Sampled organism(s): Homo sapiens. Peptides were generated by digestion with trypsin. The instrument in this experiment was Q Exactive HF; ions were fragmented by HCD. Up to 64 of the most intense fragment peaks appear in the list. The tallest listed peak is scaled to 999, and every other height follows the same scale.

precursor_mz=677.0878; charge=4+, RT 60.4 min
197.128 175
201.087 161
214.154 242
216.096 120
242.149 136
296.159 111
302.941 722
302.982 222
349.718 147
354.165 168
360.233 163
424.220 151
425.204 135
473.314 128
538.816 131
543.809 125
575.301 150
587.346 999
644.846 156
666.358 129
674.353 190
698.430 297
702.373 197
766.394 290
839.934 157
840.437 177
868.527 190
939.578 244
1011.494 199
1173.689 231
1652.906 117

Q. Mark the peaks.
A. {"360.233": "y3", "473.314": "y4", "698.430": "y6", "349.718": "y6++", "868.527": "y8", "939.578": "y9", "538.816": "y10++", "1173.689": "y11", "587.346": "y11++", "702.373": "y13++", "766.394": "y14++", "839.934": "y15++", "1011.494": "y18++", "242.149": "b2", "354.165": "b3-NH3", "424.220": "b4-H2O", "425.204": "b4-NH3", "666.358": "b6-H2O", "214.154": "a2", "201.087": "internal EA", "840.437": "y15++ isotope"}

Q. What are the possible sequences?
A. QLEALENDNFQDDPHAGLPQLGKR 99%

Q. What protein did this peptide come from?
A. Zinc finger HIT domain-containing protein 1 (ZNHIT1, O43257), residues 31 to 54.